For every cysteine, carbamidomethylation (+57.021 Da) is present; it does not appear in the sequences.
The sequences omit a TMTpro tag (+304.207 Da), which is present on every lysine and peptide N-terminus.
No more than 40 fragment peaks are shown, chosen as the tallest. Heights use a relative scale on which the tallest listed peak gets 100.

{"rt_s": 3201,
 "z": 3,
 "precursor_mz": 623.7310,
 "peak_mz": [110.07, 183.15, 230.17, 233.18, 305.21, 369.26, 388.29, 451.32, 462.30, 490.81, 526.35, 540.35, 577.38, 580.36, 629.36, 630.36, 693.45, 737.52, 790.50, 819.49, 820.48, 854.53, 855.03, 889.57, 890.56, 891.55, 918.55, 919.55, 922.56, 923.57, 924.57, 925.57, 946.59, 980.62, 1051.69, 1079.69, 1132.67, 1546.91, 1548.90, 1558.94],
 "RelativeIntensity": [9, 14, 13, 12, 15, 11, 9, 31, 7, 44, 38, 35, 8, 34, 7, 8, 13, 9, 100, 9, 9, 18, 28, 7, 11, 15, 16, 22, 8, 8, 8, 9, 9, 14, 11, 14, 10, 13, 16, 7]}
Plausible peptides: {"KWGVPIEK": "high"}
Error: +0.3 ppm | Matched intensity: 54% | Cleavages seen: 7 of 7 | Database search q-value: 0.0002 | Order taken from the database: none
Peak annotations: 790.50 (y4) | 490.81 (b3^2) | 540.35 (b4^2) | 580.36 (y2) | 451.32 (y1) | 305.21 (cleaved tag) | 980.62 (b3) | 1079.69 (b4) | 693.45 (y3) | 369.26 (b1^2) | 1051.69 (a4) | 1132.67 (y7) | 946.59 (y6) | 737.52 (b1) | 889.57 (y5) | 462.30 (b2^2)

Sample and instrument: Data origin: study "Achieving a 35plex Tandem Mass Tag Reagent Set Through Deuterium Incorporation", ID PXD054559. Sample source (organism): Homo sapiens. Recorded for this sample: material: cells. Digestion: trypsin. Precursor fragmentation: HCD.